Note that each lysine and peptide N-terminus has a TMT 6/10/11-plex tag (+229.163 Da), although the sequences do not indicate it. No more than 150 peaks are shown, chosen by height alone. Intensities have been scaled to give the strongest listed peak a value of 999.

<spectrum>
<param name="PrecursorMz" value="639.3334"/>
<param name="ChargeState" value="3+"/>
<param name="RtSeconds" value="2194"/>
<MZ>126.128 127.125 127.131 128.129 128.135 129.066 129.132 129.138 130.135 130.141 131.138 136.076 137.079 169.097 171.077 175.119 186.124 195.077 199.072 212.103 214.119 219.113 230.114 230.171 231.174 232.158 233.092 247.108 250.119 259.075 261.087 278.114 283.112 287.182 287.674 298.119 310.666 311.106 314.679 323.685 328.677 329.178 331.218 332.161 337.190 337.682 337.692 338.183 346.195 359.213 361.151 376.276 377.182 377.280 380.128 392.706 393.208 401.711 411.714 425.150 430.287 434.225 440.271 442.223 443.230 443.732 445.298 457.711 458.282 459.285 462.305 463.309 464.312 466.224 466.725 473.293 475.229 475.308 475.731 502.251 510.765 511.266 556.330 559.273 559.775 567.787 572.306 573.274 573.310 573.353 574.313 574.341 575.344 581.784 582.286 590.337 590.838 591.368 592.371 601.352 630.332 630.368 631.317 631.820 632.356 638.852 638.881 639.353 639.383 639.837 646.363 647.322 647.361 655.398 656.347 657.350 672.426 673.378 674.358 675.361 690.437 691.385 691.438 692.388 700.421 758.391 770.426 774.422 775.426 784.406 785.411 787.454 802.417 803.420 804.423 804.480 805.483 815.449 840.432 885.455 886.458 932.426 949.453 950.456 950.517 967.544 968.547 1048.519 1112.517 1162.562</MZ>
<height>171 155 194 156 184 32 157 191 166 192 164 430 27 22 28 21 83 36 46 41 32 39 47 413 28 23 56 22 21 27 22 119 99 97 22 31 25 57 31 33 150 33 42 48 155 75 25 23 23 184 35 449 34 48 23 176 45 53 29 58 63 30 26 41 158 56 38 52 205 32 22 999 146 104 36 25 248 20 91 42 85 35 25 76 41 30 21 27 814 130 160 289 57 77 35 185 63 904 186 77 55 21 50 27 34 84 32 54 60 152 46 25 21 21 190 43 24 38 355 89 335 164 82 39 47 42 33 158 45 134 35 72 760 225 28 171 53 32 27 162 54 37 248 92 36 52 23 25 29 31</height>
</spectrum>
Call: EVDTQM[+15.9949]YNVQSK
Confidence: 99%
PTMs: oxidation on M6
Intensity explained: 74%
Backbone bonds with an ion: 11 of 11
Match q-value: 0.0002
Protein match: Tubulin beta chain (betaTub97EF, Q9VAX7)
Location: 325-336
Neutral mass: 1914.978 Da
Order not shown by the fragments: none
Assigned peaks:
m/z 376.276: y1+
m/z 463.309: y2+
m/z 232.158: y2++
m/z 591.368: y3+
m/z 690.437: y4+
m/z 804.480: y5+
m/z 967.544: y6+
m/z 359.213: b1+
m/z 458.282: b2+
m/z 573.310: b3+
m/z 674.358: b4+
m/z 802.417: b5+
m/z 949.453: b6+
m/z 1112.517: b7+
m/z 445.298: y2-H2O+
m/z 573.353: y3-H2O+
m/z 574.341: y3-NH3+
m/z 287.182: y3-H2O++
m/z 287.674: y3-NH3++
m/z 672.426: y4-H2O+
m/z 787.454: y5-NH3+
m/z 950.517: y6-NH3+
m/z 440.271: b2-H2O+
m/z 656.347: b4-H2O+
m/z 784.406: b5-H2O+
m/z 885.455: b6-CH4SO+
m/z 932.426: b6-NH3+
m/z 1048.519: b7-CH4SO+
m/z 1162.562: b8-CH4SO+
m/z 331.218: a1+
m/z 430.287: a2+
m/z 646.363: a4+
m/z 774.422: a5+
m/z 186.124: int(NV-CO)
m/z 212.103: int(TQ-H2O)
m/z 214.119: int(NV)
m/z 230.114: int(TQ)
m/z 250.119: int(YN-CO)
m/z 278.114: int(YN)
m/z 283.112: int(M[+15.9949]Y-CO)
m/z 311.106: int(M[+15.9949]Y)
m/z 377.182: int(YNV)
m/z 425.150: int(M[+15.9949]YN)
m/z 136.076: imm. Y
m/z 230.171: intact tag
m/z 126.128: reporter
m/z 127.125: reporter
m/z 127.131: reporter
m/z 128.129: reporter
m/z 128.135: reporter
m/z 129.132: reporter
m/z 129.138: reporter
m/z 130.135: reporter
m/z 130.141: reporter
m/z 131.138: reporter
m/z 137.079: imm. Y 13C
m/z 231.174: intact tag 13C
m/z 377.280: y1+ 13C
m/z 459.285: b2+ 13C
m/z 464.312: y2+ 13C
m/z 574.313: b3+ 13C
m/z 575.344: y3-NH3+ 13C
m/z 592.371: y3+ 13C
m/z 647.361: a4+ 13C
m/z 657.350: b4-H2O+ 13C
m/z 675.361: b4+ 13C
m/z 691.438: y4+ 13C
m/z 775.426: a5+ 13C
m/z 785.411: b5-H2O+ 13C
m/z 803.420: b5+ 13C
m/z 804.423: b5+ 13C2
m/z 805.483: y5+ 13C
m/z 886.458: b6-CH4SO+ 13C
m/z 950.456: b6+ 13C
m/z 968.547: y6+ 13C

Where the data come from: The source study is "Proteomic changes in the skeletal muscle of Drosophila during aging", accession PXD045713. The biological material was derived from Drosophila melanogaster. Peptides were produced with trypsin as the protease. The measurements used Orbitrap Fusion as the mass spectrometer and HCD for fragmentation.